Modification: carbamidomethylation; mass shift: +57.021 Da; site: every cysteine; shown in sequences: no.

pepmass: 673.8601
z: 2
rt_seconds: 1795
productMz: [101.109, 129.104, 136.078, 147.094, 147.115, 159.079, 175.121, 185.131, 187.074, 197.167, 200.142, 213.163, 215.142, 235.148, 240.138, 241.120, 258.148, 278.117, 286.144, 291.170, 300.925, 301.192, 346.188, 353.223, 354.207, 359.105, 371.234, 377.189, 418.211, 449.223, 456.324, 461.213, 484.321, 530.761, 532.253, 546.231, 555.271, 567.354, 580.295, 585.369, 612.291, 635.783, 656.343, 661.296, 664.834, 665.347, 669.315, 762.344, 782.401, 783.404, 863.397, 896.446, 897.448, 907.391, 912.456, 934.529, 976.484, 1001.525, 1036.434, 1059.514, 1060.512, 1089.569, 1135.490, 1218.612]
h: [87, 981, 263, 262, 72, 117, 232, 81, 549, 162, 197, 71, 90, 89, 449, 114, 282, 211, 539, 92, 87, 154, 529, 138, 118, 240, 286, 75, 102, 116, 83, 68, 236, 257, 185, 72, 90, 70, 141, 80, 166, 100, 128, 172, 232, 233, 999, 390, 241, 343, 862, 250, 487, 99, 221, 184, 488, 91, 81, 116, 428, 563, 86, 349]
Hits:
* KELLTTEADGNR, near certain
Mods: none
Chemical formula: C55H95N17O22
Calculated mass: 1345.6838 Da
Error: +16.2 ppm
Matched intensity: 45%
Bond coverage: 10 of 11
Observed mass: 1345.706 Da
Ions assigned: 175.121 (y1); 346.188 (y3); 461.213 (y4); 532.253 (y5); 661.296 (y6); 762.344 (y7); 863.397 (y8); 976.484 (y9); 1089.569 (y10); 1218.612 (y11); 258.148 (b2); 371.234 (b3); 484.321 (b4); 585.369 (b5); 1001.525 (b9); 240.138 (b2-H2O); 241.120 (b2-NH3); 353.223 (b3-H2O); 354.207 (b3-NH3); 567.354 (b5-H2O); 101.109 (a1); 456.324 (a4); 665.347 (precursor-NH3 2+); 159.079 (internal-AD-CO); 187.074 (internal-AD); 215.142 (internal-LT)

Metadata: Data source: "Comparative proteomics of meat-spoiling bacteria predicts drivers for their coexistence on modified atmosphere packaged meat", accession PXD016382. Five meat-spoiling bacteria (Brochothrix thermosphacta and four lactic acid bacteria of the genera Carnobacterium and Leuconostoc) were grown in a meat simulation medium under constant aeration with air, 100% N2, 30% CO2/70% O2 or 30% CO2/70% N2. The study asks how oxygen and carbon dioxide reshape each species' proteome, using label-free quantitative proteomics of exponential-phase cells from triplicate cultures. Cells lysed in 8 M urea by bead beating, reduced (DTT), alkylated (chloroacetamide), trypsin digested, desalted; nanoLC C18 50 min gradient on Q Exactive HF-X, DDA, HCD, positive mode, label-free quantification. Conditions of this sample: material: bacterial cells; medium: meat simulation medium; time: exponential growth phase. Digestion was done with trypsin. Peptides were fragmented with HCD and the spectra were recorded on Q Exactive HF-X.